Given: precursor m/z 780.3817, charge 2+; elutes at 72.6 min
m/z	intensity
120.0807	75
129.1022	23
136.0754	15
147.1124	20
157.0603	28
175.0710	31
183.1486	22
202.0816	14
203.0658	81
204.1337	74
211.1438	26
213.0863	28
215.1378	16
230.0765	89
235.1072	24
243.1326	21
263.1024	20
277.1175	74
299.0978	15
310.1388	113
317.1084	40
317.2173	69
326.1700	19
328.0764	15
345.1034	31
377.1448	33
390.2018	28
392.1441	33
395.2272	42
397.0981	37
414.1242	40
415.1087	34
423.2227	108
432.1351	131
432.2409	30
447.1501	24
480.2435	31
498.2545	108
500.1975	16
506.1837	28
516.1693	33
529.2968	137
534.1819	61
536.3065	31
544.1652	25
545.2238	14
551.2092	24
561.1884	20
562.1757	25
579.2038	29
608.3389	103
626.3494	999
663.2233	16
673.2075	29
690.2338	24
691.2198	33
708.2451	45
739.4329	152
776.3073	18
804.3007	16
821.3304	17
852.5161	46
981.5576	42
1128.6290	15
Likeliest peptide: SDNDFEILPPDIGK
Certainty: near certain
Not ruled out: n/a
Monoisotopic mass: 1558.7515 Da | Bond coverage: 12 of 13 | Organism: Homo sapiens | Measured neutral mass: 1558.749 Da | Order not fixed by the main ion series: S1-D2
Explained peaks: 120.0807 imm F | 129.1022 y1-H2O | 147.1124 y1 | 175.0710 a2 | 183.1486 internal-LP-CO | 202.0816 internal-DN-CO | 203.0658 b2 | 204.1337 y2 | 211.1438 internal-LP | 213.0863 internal-PD | 215.1378 internal-EI-CO | 230.0765 internal-DN | 235.1072 internal-DF-CO | 243.1326 internal-EI | 263.1024 internal-DF | 277.1175 internal-FE | 299.0978 b3-H2O | 310.1388 internal-PPD | 317.1084 b3 | 317.2173 y3 | 326.1700 internal-PDI | 345.1034 internal-DND | 377.1448 internal-NDF | 390.2018 internal-FEI | 392.1441 internal-DFE | 414.1242 b4-H2O | 415.1087 b4-NH3 | 423.2227 internal-LPPD | 432.1351 b4 | 432.2409 y4 | 480.2435 internal-PPDIG | 506.1837 internal-NDFE | 529.2968 y5 | 551.2092 a5 | 561.1884 b5-H2O | 562.1757 b5-NH3 | 579.2038 b5 | 608.3389 y6-H2O | 626.3494 y6 | 690.2338 b6-H2O | 691.2198 b6-NH3 | 708.2451 b6 | 739.4329 y7 | 804.3007 b7-NH3 | 821.3304 b7 | 852.5161 y8 | 981.5576 y9 | 1128.6290 y10

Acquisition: Sampled organism(s): Homo sapiens. Conditions of this sample: clinical group: rheumatoid arthritis; material: CD14+ monocytes; treatment: tocilizumab; time: 4 months; method: LC-MS/MS Q Exactive. Fragment ions were generated by HCD.